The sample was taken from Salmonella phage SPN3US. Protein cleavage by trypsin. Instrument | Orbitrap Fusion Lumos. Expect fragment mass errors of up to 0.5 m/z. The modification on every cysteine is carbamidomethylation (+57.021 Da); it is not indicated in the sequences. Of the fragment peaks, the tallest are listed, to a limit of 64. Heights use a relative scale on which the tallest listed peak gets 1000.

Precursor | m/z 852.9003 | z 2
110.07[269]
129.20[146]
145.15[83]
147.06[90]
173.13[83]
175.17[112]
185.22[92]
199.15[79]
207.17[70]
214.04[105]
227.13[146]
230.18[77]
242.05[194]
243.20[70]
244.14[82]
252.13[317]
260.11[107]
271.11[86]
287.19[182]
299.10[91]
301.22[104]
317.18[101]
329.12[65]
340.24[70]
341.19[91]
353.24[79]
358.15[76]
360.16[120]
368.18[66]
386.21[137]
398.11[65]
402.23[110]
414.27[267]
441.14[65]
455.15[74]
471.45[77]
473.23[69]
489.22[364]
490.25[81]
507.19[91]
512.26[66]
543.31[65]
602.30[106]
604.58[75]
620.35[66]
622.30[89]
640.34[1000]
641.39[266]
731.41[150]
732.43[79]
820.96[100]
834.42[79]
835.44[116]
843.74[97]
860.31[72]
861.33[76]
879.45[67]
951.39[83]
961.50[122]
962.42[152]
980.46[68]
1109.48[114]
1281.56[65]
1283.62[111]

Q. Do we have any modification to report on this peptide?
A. Negative.

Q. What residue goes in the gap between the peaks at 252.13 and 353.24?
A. The difference is 101.11, which corresponds to threonine (T), residue mass 101.05.

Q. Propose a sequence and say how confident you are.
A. HNTASDQSFIDTAAAR (very strong)

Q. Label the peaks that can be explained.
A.
m/z 175.17: y1
m/z 252.13: b2
m/z 299.10: y3-H2O
m/z 317.18: y3
m/z 353.24: b3
m/z 471.45: y5-H2O
m/z 489.22: y5
m/z 490.25: y5 M+1
m/z 843.74: parent-H2O++
m/z 951.39: y9
m/z 1281.56: y12

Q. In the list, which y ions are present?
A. y1, y3, y5, y9 and y12.

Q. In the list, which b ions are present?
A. b2 and b3.

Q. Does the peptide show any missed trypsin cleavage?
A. It has none.